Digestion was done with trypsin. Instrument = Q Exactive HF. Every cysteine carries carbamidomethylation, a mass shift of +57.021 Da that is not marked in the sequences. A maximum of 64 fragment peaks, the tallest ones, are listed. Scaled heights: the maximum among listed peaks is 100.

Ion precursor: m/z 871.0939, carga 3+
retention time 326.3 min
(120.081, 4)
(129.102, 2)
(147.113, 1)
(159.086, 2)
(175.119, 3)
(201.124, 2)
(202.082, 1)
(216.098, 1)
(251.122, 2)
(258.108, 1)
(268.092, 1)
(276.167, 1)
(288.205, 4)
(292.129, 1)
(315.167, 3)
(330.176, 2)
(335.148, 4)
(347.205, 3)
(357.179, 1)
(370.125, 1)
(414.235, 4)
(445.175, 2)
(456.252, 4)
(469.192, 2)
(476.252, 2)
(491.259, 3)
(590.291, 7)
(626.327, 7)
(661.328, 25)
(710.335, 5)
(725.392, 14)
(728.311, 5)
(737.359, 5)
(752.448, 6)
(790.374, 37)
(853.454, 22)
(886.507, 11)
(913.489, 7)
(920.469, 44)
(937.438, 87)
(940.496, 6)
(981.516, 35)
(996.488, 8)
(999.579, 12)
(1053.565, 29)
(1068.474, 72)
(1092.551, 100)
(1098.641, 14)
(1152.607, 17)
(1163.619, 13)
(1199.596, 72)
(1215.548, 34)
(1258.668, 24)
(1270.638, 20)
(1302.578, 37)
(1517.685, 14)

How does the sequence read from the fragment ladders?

For the precursor at m/z 871.0939 in charge state 3+, the neutral mass is 2610.260 Da.

y ions: C-terminus first, starting mass water plus a proton (19.018):
y1 175.119: +156.101 = R
y2 276.167: +101.048 = T
y3 347.205: +71.038 = A
y4 476.252: +129.047 = E
y5 590.291: +114.039 = N
y6 661.328: +71.037 = A
y7 790.374: +129.046 = E
y8 937.438: +147.064 = F
y9 1068.474: +131.036 = M
y10 1215.548: +147.074 = F
y11 1302.578: +87.030 = S
y13 1517.685: +215.107 = a gap consistent with K + S, or N + T, or Q + S
Last y ion to MH+: 1093.58 = an open gap

b ions: N-terminus first, starting mass one proton (1.007):
b? 626.327: +625.320 = an open gap
b? 725.392: +99.065 = V
b? 853.454: +128.062 = Q
b? 981.516: +128.062 = Q

Given the precursor mass, the b ion at 981.516 and the y ion at 1517.685 break bonds that are 113.07 apart: L/I

These singly charged ions give only part of the sequence: <625.320>VQQL<215.107>SFMFEANEATR. L is written for L/I.

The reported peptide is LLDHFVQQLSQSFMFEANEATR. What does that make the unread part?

LLDHF weighs 625.322, for the gap of 625.320.
SQ weighs 215.091, for the gap of 215.107.
Total: 2610.254 Da calculated, 2610.260 Da from the precursor.

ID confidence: almost certain
Annotated peaks: 120.081 F immonium | 175.119 y(1) | 201.124 internal-LS | 216.098 internal-SQ | 276.167 y(2) | 330.176 y(3)-NH3 | 347.205 y(3) | 476.252 y(4) | 491.259 b(8)++ | 590.291 y(5) | 626.327 b(5) | 661.328 y(6) | 725.392 b(6) | 790.374 y(7) | 853.454 b(7) | 937.438 y(8) | 981.516 b(8) | 1068.474 y(9) | 1163.619 b(10)-H2O | 1215.548 y(10) | 1302.578 y(11) | 1517.685 y(13)